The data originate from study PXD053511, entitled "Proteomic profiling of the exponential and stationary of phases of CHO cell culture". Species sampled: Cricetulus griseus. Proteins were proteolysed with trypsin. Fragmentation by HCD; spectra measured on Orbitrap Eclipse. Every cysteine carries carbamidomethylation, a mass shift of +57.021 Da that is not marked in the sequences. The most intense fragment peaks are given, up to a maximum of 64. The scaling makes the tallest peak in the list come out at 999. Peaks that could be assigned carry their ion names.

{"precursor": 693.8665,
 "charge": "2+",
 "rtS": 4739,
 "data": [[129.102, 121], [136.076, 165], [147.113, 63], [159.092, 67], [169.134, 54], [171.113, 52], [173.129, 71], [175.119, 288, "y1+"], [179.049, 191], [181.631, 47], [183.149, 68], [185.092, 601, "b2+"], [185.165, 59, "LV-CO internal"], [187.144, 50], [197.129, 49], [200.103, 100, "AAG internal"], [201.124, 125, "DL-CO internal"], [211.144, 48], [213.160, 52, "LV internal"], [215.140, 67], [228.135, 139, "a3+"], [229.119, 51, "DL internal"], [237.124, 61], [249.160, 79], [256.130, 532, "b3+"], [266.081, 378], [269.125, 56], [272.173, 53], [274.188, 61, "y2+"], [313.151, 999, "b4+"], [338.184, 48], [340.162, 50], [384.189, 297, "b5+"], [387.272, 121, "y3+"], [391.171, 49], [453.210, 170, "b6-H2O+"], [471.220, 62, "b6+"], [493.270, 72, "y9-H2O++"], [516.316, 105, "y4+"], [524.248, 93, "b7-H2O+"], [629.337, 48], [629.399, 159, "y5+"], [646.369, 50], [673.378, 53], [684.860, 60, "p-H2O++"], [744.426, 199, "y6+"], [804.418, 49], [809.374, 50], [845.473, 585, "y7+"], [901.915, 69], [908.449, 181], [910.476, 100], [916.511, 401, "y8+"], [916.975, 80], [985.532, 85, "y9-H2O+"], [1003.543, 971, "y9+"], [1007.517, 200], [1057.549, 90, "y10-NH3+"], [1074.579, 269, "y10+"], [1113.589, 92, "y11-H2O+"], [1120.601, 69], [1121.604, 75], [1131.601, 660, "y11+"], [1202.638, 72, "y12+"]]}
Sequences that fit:
  [Acetyl]-AAAGASATDLELVR [very high]
Formula: C58H99N17O22 | Matched intensity: 72% | Bond coverage: 12 of 13 | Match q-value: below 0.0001 | Neutral mass: 1385.718 Da